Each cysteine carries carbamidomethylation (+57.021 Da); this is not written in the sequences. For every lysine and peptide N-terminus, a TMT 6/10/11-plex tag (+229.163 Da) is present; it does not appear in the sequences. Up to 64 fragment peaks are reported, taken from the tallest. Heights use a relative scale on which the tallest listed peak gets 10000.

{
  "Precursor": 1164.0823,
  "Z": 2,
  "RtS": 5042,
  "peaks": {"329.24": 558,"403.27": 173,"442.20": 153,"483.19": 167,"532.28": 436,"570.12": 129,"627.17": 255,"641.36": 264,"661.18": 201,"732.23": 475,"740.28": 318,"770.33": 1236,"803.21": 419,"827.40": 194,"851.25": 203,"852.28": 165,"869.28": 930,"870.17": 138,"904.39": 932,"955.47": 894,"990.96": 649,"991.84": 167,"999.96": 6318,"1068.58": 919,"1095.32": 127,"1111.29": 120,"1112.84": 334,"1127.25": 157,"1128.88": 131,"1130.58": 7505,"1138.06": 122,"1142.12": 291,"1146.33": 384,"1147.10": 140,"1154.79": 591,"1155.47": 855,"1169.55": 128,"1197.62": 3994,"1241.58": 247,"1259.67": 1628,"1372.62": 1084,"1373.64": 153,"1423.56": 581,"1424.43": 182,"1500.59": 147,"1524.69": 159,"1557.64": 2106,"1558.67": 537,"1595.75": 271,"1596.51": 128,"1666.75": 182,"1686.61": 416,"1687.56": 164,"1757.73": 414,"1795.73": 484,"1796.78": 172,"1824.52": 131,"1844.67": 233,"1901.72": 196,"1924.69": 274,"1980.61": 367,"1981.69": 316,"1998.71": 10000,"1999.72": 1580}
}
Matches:
  VPGSAEGQLEPETAAEEVER, 99%
Calculated mass: 2326.1491 Da | Backbone bonds with an ion: 15 of 19
Ion assignments:
y4 532.28
y5 661.18
y6 732.23
y7 803.21
y8 904.39
y10 1130.58
y11 1259.67
y12 1372.62
y14 1557.64
y15 1686.61
y16 1757.73
y17 1844.67
y19 1998.71
y19²⁺ 999.96
b1 329.24
b5 641.36
b6 770.33
b7 827.40
b8 955.47
b9 1068.58
b10 1197.62
b12 1423.56
b13 1524.69
b14 1595.75
b15 1666.75
b16 1795.73
b17 1924.69
y11-H2O 1241.58
y19-H2O²⁺ 990.96
y12 isotope 1373.64
b12 isotope 1424.43
y14 isotope 1558.67
y15 isotope 1687.56
b16 isotope 1796.78
y19 isotope 1999.72

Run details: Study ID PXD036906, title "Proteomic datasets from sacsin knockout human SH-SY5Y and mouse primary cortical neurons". Taxon: Mus musculus. Digest: trypsin. Fragmentation was carried out by CID. Fragment masses are of low resolution, good to about 0.5 m/z.